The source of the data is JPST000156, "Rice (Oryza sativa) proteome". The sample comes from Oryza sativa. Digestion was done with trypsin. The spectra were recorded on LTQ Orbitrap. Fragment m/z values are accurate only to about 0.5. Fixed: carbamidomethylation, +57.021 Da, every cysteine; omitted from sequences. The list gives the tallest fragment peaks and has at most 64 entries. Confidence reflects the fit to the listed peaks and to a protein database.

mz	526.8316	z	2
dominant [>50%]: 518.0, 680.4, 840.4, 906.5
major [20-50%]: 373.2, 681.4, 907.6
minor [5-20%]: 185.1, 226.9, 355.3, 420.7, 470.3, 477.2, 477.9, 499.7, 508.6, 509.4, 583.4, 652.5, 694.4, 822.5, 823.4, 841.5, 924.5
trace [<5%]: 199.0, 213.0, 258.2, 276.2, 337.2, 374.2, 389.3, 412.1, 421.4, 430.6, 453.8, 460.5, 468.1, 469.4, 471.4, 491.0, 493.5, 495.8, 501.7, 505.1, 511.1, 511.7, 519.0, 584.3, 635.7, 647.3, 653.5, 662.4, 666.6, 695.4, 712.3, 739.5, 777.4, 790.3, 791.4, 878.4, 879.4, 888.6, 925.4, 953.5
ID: VLTRPLPEK
Confidence: 99%
Calculated monoisotopic mass: 1051.6390 Da
Intensity explained: 75%
Precursor neutral mass: 1051.649 Da
What each peak is: b(6) 680.4 | b(8) 906.5 | precursor-18(2+) 518.0 | y(7) 840.4 | y(3) 373.2 | b(8) 13C 907.6 | b(6) 13C 681.4 | y(7) 13C 841.5 | b(4) 470.3 | y(8)(2+) 477.2 | a(6) 652.5 | y(3)-18 355.3 | y(5) 583.4 | y(7)-18 822.5 | a(2) 185.1 | y(3) 13C 374.2 | y(8) 953.5 | y(6) 739.5 | y(2)-18 258.2 | y(2) 276.2 | b(8)-18 888.6 | b(6)-18 662.4 | y(5) 13C 584.3 | b(4) 13C 471.4